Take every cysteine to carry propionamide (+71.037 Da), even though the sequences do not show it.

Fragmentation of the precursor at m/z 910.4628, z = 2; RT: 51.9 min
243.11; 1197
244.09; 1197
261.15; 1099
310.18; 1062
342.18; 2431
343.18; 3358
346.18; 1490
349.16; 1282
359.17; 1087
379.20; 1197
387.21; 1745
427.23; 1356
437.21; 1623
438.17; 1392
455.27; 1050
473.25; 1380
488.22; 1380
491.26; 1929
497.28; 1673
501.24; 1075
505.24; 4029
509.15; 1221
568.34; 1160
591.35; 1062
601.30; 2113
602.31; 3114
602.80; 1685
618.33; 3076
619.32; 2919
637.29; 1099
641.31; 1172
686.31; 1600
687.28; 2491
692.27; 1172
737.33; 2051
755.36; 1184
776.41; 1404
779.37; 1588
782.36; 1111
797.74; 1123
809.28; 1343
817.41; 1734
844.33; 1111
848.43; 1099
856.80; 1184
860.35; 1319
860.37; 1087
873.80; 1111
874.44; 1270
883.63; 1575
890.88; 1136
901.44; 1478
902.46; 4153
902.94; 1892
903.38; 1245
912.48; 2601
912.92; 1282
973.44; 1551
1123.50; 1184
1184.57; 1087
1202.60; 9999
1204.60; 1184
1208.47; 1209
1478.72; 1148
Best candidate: QNVYIPGSNATLTN[Deamidated]AAGK
Match probability: 30%
Alternative assignments: none in contention
Observed mass: 1818.911 Da
Peaks accounted for:
243.11; 1197 = b2
244.09; 1197 = unassigned
261.15; 1099 = unassigned
310.18; 1062 = unassigned
342.18; 2431 = b3
343.18; 3358 = unassigned
346.18; 1490 = unassigned
349.16; 1282 = unassigned
359.17; 1087 = unassigned
379.20; 1197 = unassigned
387.21; 1745 = unassigned
427.23; 1356 = unassigned
437.21; 1623 = unassigned
438.17; 1392 = unassigned
455.27; 1050 = unassigned
473.25; 1380 = unassigned
488.22; 1380 = b4-NH3
491.26; 1929 = unassigned
497.28; 1673 = unassigned
501.24; 1075 = unassigned
505.24; 4029 = b4
509.15; 1221 = unassigned
568.34; 1160 = unassigned
591.35; 1062 = unassigned
601.30; 2113 = b5-NH3
602.31; 3114 = unassigned
602.80; 1685 = unassigned
618.33; 3076 = b5
619.32; 2919 = unassigned
637.29; 1099 = unassigned
641.31; 1172 = unassigned
686.31; 1600 = unassigned
687.28; 2491 = unassigned
692.27; 1172 = unassigned
737.33; 2051 = unassigned
755.36; 1184 = b7-NH3
776.41; 1404 = y8
779.37; 1588 = unassigned
782.36; 1111 = unassigned
797.74; 1123 = unassigned
809.28; 1343 = unassigned
817.41; 1734 = unassigned
844.33; 1111 = unassigned
848.43; 1099 = unassigned
856.80; 1184 = unassigned
860.35; 1319 = unassigned
860.37; 1087 = unassigned
873.80; 1111 = unassigned
874.44; 1270 = unassigned
883.63; 1575 = unassigned
890.88; 1136 = unassigned
901.44; 1478 = unassigned
902.46; 4153 = unassigned
902.94; 1892 = unassigned
903.38; 1245 = unassigned
912.48; 2601 = unassigned
912.92; 1282 = unassigned
973.44; 1551 = unassigned
1123.50; 1184 = unassigned
1184.57; 1087 = y13-H2O
1202.60; 9999 = y13
1204.60; 1184 = unassigned
1208.47; 1209 = unassigned
1478.72; 1148 = unassigned

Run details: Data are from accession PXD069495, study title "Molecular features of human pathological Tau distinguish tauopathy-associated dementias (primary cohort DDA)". Source species: Homo sapiens. Sample conditions: material: cerebral cortex; clinical group: chronic traumatic encephalopathy; extract: sarkosyl-insoluble fraction. Digestion of the proteins employed trypsin. MS used: timsTOF Pro.